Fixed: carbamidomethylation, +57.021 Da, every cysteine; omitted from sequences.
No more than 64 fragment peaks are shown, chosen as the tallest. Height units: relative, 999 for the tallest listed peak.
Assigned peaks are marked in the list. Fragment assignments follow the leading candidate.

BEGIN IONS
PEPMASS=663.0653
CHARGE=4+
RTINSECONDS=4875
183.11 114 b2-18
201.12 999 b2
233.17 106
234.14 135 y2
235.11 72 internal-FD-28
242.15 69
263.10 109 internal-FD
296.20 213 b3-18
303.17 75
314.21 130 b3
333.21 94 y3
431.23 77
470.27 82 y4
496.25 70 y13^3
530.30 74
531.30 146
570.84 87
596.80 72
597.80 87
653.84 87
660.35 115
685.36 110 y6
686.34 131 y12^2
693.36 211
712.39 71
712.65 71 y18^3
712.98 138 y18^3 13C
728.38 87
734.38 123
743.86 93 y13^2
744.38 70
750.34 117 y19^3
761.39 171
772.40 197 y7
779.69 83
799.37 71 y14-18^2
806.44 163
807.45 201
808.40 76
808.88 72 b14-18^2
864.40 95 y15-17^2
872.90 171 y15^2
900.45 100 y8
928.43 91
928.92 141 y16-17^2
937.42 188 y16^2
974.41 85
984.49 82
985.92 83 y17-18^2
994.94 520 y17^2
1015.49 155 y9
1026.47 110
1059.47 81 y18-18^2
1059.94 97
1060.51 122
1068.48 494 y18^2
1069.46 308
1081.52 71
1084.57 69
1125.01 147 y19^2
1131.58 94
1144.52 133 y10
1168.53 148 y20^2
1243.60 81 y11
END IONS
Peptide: TVLSLFDEEEDKVEDQSNTHVSK
ID confidence: near certain
Modifications: none; Theoretical neutral mass: 2648.2453 Da; Backbone bonds with an ion: 18 of 22; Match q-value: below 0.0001; Source protein: WASH complex subunit 2 (Washc2, Q91Y25); Protein positions: 775-797; Taxon: Cricetulus griseus; Precursor neutral mass: 2648.232 Da; Residues whose order the peaks leave open: T1-V2, N18-T19, S22-K23
Likely also present: TGKVDNIQAGELTEGIWR (3+), giving 531.30 y4; 660.35 y5; 761.39 y6; 1131.58 y10

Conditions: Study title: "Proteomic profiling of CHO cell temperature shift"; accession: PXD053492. Taxonomy: Cricetulus griseus. Experimental condition: strain: CHO-K1 (monoclonal antibody producing); material: cells; medium: SFM-II; treatment: 37 °C (no shift). Proteins were digested with trypsin. Fragmentation was carried out by HCD, with Orbitrap Eclipse as the instrument.